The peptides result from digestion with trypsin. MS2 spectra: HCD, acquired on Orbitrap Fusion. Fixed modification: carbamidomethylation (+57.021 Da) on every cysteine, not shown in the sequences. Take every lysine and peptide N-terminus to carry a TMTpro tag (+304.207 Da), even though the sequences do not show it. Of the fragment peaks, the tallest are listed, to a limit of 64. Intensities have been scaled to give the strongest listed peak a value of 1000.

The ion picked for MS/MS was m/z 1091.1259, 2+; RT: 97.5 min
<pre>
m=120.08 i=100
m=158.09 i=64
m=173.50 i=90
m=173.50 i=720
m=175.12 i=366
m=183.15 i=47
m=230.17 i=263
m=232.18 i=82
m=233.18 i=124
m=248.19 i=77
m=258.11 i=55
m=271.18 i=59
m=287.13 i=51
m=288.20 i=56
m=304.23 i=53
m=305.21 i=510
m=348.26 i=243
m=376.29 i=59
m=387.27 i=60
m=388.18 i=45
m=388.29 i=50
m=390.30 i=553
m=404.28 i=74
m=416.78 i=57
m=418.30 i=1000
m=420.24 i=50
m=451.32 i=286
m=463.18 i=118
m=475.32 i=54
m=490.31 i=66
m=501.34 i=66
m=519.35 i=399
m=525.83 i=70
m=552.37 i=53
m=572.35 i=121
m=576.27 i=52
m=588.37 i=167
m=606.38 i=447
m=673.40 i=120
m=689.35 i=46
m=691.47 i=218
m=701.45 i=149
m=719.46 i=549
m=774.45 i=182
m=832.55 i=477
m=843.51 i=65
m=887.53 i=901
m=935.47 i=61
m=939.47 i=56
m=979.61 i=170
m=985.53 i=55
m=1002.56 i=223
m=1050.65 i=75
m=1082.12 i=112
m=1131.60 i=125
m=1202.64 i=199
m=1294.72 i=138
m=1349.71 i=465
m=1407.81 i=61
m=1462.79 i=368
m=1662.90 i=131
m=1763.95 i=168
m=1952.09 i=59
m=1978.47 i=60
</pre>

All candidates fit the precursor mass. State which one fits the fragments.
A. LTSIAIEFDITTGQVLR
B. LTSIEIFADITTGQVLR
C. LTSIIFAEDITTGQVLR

Pick C, LTSIIFAEDITTGQVLR.

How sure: 0.99
Fragment matches: 418.30 b1+, 887.53 y8+, 390.30 a1+, 719.46 b4+, 305.21 intact tag, 832.55 b5+, 1349.71 y12+, 606.38 b3+, 519.35 b2+, 1462.79 y13+, 175.12 y1+, 1002.56 y9+, 691.47 a4+, 1202.64 y11+, 774.45 y7+, 979.61 b6+, 1763.95 y16+, 588.37 b3-H2O+, 701.45 b4-H2O+, 1294.72 b9+, 1662.90 y15+, 1131.60 y10+, 572.35 y5+, 673.40 y6+, 463.18 int. FAED, 1082.12 precursor-H2O++, 120.08 Imm-F, 1050.65 b7+, 501.34 b2-H2O+, 158.09 y1-NH3+, 1407.81 b10+, 387.27 y3+, 271.18 y2-NH3+, 288.20 y2+, 985.53 y9-NH3+, 287.13 int. TGQ, 388.18 int. TTGQ